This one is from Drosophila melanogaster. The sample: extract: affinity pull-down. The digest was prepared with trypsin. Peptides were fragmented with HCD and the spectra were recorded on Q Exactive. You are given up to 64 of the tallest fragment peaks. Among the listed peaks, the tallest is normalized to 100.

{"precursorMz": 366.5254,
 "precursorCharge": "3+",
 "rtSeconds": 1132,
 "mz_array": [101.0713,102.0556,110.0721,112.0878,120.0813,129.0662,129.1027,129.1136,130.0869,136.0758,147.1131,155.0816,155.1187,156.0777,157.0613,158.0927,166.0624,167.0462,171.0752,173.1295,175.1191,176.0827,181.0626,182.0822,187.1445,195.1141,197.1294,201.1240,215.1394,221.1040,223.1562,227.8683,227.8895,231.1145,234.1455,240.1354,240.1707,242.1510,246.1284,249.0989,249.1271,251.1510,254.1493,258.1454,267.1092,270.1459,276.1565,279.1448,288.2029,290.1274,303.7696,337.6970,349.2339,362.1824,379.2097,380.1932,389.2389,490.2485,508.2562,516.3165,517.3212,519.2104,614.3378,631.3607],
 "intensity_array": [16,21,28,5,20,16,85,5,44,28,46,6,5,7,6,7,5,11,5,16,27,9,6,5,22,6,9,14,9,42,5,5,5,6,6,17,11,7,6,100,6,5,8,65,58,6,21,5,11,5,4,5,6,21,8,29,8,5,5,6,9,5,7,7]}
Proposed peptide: EHIQNSLEK (very high, 99%)
Mods: none; Chemical formula: C46H76N14O17; Calculated monoisotopic mass: 1096.5513 Da; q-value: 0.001; Observed mass: 1096.554 Da; Stretches of unproven order: E1-H2, N5-S6
Fragment matches:
m/z 101.0713: imm(Q)
m/z 102.0556: a1
m/z 110.0721: imm(H)
m/z 129.1027: y1-H2O
m/z 130.0869: y1-NH3
m/z 147.1131: y1
m/z 173.1295: internal-SL-CO
m/z 201.1240: internal-SL
m/z 223.1562: internal-HI-CO
m/z 242.1510: internal-IQ
m/z 249.0989: b2-H2O
m/z 251.1510: internal-HI
m/z 258.1454: y2-H2O
m/z 267.1092: b2
m/z 276.1565: y2
m/z 362.1824: b3-H2O
m/z 379.2097: internal-HIQ
m/z 380.1932: b3
m/z 389.2389: y3
m/z 508.2562: b4